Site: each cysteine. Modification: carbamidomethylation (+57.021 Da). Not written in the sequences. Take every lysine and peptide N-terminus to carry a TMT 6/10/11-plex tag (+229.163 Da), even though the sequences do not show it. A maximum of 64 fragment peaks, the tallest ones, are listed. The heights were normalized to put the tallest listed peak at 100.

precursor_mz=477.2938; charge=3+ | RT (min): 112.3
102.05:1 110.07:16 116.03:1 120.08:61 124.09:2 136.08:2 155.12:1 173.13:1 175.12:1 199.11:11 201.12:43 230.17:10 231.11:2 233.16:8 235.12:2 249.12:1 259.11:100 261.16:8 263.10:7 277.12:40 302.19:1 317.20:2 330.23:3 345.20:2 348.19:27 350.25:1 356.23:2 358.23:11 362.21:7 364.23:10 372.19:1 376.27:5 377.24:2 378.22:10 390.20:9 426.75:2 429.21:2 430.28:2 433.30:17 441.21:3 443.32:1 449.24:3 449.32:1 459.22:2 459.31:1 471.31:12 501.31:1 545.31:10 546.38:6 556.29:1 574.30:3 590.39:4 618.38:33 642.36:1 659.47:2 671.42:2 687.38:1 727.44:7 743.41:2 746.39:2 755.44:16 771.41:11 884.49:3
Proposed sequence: SIDPELLGK [probable, 90%]
Calculated monoisotopic mass: 1428.8594 Da; Precursor mass error: +0.1 ppm; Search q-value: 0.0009; Neutral mass: 1428.860 Da
Fragment ions: 433.30: y2 | 771.41: b5 | 545.31: b3 | 230.17: cleaved tag | 546.38: y3 | 376.27: y1 | 330.23: y4++ | 884.49: b6 | 743.41: a5 | 317.20: b1 | 430.28: b2 | 659.47: y4 | 642.36: b4 | 102.05: imm E

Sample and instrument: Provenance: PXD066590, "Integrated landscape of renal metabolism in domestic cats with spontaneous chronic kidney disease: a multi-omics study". The sample was sourced from Felis catus. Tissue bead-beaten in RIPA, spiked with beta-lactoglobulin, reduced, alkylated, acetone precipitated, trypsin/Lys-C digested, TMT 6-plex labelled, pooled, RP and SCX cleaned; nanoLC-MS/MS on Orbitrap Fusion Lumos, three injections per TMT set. Sample details: material: kidney cortex. Digestion enzyme: trypsin. The data come from Orbitrap Fusion Lumos.